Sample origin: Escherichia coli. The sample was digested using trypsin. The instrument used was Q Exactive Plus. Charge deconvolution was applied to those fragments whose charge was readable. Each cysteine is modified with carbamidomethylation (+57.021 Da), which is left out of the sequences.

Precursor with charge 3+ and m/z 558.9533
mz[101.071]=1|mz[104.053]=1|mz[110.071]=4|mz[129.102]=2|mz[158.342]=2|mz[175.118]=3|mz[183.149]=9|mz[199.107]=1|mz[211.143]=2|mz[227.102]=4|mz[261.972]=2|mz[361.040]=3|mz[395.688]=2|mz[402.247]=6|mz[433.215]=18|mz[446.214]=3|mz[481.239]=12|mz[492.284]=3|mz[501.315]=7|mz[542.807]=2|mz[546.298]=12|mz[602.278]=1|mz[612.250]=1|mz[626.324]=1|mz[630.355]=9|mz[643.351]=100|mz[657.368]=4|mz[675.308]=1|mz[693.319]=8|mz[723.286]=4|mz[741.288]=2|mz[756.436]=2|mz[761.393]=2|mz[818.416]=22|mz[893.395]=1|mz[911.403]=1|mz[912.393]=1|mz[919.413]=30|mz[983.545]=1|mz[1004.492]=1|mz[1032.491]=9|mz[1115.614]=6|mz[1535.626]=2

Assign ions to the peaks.
175.12 y1 +R, 433.22 y4 +GSN, 546.30 y5 +L, 643.35 y6 +P, 756.44 y7 +I, 481.24 b4, 693.32 b6 +PD, 395.69 b7 2+ +P, 919.41 b8 +E, 1032.49 b9 +I, 626.32 y6-NH3, 675.31 b6-H2O, 183.15 IP-CO internal, 199.11 EP-CO internal, 211.14 IP internal, 227.10 EP internal, 110.07 H immonium

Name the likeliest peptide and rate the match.
ITHEPDPEIPLGSNR (high, 99%)